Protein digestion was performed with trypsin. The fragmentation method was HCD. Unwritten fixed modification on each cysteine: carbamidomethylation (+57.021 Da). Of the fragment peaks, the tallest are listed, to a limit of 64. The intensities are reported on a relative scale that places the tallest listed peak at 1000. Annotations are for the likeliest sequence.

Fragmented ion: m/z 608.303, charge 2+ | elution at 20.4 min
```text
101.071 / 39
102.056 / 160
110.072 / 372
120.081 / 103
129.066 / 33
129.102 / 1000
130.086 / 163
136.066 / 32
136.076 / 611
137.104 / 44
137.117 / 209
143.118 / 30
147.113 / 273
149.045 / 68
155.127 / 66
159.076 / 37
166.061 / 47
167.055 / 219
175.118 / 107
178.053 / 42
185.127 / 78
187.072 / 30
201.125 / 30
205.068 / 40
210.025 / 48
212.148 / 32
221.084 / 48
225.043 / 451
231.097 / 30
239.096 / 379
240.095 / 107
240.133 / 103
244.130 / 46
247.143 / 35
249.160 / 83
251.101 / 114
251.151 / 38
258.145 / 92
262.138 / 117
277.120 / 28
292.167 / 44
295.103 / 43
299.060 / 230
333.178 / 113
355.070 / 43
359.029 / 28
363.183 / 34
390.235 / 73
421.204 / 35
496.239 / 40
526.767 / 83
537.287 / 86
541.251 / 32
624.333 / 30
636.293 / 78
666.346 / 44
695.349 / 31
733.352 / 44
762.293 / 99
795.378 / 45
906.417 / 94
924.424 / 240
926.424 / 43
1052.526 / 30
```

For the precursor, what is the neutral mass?
1214.591 Da, found by subtracting 1.00728 from the m/z and multiplying the difference by 2.

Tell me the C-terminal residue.
Lysine, K.

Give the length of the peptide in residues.
The peptide has 9 residues.

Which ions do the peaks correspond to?
y1 +K (147.11) | y2 +N[+0.9840] (262.14) | y3 +K (390.24) | y5 +FE (666.35) | y6 +E (795.38) | y7 +E (924.42) | y8 +K (1052.53) | y8++ (526.77) | b2 +YK (292.17) | b3 +E (421.20) | y1-H2O (129.10) | y1-NH3 (130.09) | y2-H2O (244.13) | y7-H2O (906.42) | E immonium (102.06) | F immonium (120.08) | Y immonium (136.08)

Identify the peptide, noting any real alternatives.
YKEEFEKN[+0.9840]K
Probability correct: 0.99

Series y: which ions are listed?
y1, y2, y3, y5, y6, y7 and y8.

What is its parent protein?
LIM and SH3 domain protein 1 (LASP1, Q14847), residues 86 to 94.

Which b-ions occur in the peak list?
b2 and b3.